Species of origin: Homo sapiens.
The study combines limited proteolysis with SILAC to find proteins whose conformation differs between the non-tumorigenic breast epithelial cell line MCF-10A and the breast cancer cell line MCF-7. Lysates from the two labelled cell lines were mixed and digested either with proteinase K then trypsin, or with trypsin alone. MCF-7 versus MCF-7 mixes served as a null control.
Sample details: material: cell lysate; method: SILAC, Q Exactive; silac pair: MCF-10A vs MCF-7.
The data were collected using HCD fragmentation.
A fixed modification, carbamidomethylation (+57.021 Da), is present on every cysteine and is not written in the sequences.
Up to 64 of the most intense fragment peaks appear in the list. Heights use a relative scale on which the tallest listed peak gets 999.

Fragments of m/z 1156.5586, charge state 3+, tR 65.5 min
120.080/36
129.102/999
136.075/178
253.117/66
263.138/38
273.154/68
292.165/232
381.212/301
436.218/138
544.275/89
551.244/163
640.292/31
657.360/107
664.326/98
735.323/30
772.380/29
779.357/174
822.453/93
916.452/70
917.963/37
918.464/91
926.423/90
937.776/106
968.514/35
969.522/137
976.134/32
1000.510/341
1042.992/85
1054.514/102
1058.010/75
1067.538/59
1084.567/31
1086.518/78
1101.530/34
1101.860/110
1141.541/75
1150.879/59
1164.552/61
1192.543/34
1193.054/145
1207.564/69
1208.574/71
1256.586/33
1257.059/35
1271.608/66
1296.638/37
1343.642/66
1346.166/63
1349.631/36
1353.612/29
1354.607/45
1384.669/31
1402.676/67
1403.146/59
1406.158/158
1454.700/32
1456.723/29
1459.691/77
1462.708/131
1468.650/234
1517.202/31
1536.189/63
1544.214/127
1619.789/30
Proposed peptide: SGKYDLDFKSPDDPSRYISPDQLADLYKSF (prob. 99%)
Modified residues: none | Elemental formula: C157H231N37O52 | Share of listed intensity explained: 59% | Taxon: Homo sapiens | Order taken from the database: S1-K3, P11-D12, P14-I18, P20-D21, L23-A24, S29-F30
What each peak is:
253.117	y2
381.212	y3
544.275	y4
657.360	y5
772.380	y6
1084.567	y9
1296.638	y11
1000.510	y17++
1058.010	y18++
1207.564	y21++
1271.608	y22++
1402.676	y24++
273.154	b3
436.218	b4
551.244	b5
664.326	b6
779.357	b7
926.423	b8
1054.514	b9
1141.541	b10
1353.612	b12
1468.650	b13
1042.992	b18++
1086.518	b19++
1192.543	b21++
1256.586	b22++
1406.158	b25++
1462.708	b26++
1544.214	b27++
1067.538	y9-NH3
1150.879	precursor-NH3+++
292.165	KY internal
640.292	PDQLAD internal
120.080	immonium F
136.075	immonium Y
1354.607	b12 isotope